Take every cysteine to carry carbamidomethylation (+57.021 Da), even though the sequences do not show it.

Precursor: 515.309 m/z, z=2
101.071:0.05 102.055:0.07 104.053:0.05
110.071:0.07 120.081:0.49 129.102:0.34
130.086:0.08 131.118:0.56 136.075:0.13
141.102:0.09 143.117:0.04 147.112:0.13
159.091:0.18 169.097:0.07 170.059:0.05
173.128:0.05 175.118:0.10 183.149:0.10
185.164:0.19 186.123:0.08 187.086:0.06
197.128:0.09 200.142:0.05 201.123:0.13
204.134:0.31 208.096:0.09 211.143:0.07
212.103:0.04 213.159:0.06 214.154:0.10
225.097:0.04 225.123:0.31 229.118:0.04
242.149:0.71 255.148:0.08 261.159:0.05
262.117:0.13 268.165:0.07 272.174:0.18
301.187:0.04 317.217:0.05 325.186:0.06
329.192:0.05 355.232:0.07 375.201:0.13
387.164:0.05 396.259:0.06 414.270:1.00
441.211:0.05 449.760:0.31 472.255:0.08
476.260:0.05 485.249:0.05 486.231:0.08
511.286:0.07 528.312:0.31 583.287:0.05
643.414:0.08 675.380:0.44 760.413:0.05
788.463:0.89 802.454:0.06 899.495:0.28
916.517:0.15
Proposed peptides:
  IQLFNPLGK | 99%
Molecular formula: C49H80N12O12
Theoretical neutral mass: 1028.6019 Da
Share of listed intensity explained: 66%
Cleavages seen: 8 of 8
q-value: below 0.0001
From protein: E3 ubiquitin-protein ligase TRIM71-like (LOC116301665, A0A6P8III9)
Measured neutral mass: 1028.603 Da
Stretches of unproven order: none
Peak annotations: {"imm Q": 101.071, "imm F": 120.081, "y(1)-H2O": 129.102, "y(1)-NH3": 130.086, "y(1)": 147.112, "int PL-CO": 183.149, "y(2)-H2O": 186.123, "y(2)": 204.134, "int PL": 211.143, "int NP": 212.103, "a(2)": 214.154, "b(2)-NH3": 225.123, "b(2)": 242.149, "int LF": 261.159, "int FN": 262.117, "int PLG": 268.165, "y(3)": 317.217, "int NPL": 325.186, "b(3)": 355.232, "int LFN": 375.201, "y(4)-H2O": 396.259, "y(4)": 414.270, "int LFNP": 472.255, "y(5)-NH3": 511.286, "y(5)": 528.312, "y(6)": 675.380, "y(7)": 788.463, "y(8)-NH3": 899.495, "y(8)": 916.517}

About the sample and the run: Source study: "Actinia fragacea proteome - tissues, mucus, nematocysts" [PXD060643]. The origin of the sample is Actinia fragacea. Experimental condition: material: nematocysts; extract: SDT buffer protein extract, trypsin digest. Proteins were cut into peptides with trypsin. For these measurements the instrument was Q Exactive HF.